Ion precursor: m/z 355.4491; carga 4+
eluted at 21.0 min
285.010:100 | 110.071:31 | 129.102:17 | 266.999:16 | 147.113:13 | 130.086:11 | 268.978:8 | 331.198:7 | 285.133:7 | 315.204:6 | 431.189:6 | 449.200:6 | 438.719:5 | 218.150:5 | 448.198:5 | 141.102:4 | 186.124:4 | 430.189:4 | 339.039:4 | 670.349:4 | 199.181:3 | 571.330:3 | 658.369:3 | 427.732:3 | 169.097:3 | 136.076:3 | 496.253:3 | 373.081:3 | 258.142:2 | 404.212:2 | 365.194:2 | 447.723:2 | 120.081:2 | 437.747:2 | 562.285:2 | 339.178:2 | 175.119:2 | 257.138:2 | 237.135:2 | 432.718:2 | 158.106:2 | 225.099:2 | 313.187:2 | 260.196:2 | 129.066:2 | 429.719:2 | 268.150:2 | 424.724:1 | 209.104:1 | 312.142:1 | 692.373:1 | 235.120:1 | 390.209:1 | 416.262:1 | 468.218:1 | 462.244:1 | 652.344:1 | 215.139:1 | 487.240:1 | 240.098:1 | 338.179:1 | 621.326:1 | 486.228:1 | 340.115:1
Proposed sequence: ERAELAHSPLPAK
Estimated confidence: 99%
PTMs: none | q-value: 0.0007 | Organism: Homo sapiens
Fragment matches: imm(H) = 110.071 | y1-H2O = 129.102 | y1 = 147.113 | y1-NH3 = 130.086 | y3 = 315.204 | b8-H2O++ = 438.719 | y2 = 218.150 | b6 = 670.349 | b9++ = 496.253 | b7++ = 404.212 | b8++ = 447.723 | b3-H2O = 339.178 | y3++ = 158.106 | b4-H2O = 468.218 | b6-H2O = 652.344 | b9-H2O++ = 487.240 | b4 = 486.228

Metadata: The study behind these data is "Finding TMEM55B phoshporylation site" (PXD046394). The sample material stems from Homo sapiens. Recorded for this sample: strain: U2OS; material: cells; genotype: TMEM55B wild type-GFP expression (adenovirus); extract: GFP pull-down, gel band, chymotrypsin digest. MS2 spectra: HCD, acquired on Orbitrap Fusion Lumos.